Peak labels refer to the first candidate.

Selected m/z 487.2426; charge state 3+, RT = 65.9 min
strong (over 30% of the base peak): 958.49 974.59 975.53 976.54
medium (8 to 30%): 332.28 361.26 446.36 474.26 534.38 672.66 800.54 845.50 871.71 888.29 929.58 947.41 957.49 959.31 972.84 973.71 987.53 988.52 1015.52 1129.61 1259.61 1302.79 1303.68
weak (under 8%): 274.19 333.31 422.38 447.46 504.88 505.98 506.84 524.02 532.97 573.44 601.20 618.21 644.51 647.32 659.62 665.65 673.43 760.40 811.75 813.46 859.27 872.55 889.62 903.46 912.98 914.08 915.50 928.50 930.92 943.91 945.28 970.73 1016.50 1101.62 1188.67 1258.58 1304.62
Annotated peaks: 274.19: z2 | 361.26: z3 | 474.26: z4 | 928.50: z8 | 1015.52: z9 | 1129.61: z10 | 1258.58: z11 | 332.28: c3 | 446.36: c4 | 647.32: c6 | 760.40: c7 | 888.29: c8 | 987.53: c9 | 1302.79: c12
Putative peptide: ANENSNIQVLSDR (probable, 90%)
Modifications: none
Molecular formula: C58H98N20O24
Theoretical neutral mass: 1458.7063 Da
Mass error: -0.2 ppm
Matched intensity: 17%
Cleavages seen: 11 of 12
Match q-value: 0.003
Precursor neutral mass: 1458.706 Da

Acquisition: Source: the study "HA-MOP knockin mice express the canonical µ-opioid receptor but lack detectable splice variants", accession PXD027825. Taxon: Mus musculus. Recorded for this sample: material: brain HA immunoprecipitate, HA-MOP gel band; genotype: HA-MOP knock-in (HA-tagged Oprm1); treatment: fentanyl; dose: 300 µg/kg i.p; time: 15 min; extract: anti-HA immunoprecipitation, in-gel tryptic digest. Protease used: trypsin. The instrument was LTQ Orbitrap Velos, and the fragmentation method was ETD. Fragment masses are of low resolution, good to about 0.5 m/z.